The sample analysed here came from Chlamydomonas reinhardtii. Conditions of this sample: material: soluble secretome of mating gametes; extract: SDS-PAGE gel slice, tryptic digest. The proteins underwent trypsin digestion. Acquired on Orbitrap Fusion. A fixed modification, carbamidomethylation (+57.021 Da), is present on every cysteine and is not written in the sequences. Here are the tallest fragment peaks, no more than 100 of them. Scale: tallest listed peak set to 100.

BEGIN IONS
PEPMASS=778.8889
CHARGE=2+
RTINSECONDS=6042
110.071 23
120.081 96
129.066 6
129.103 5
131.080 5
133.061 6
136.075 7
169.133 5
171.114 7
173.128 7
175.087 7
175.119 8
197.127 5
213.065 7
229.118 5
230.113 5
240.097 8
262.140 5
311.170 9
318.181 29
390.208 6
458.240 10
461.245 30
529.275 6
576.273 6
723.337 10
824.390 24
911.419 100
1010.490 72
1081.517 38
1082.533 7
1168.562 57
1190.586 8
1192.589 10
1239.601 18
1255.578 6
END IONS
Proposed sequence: LGFASAVSTFDATNR - 0.99
Modifications: none; Molecular formula: C68H105N19O23; Monoisotopic mass: 1555.7631 Da; Intensity explained: 79%; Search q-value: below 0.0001; Taxon: Chlamydomonas reinhardtii; Observed mass: 1555.763 Da; Order taken from the database: L1-G2, T13-N14
Explained peaks:
911.419	y8
120.081	imm F
1010.490	y9
1168.562	y11
1081.517	y10
461.245	y4
318.181	b3
824.390	y7
1239.601	y12
458.240	b5-H2O
723.337	y6
175.119	y1
171.114	b2
576.273	y5
390.208	y3
529.275	b6-H2O
230.113	int. ASA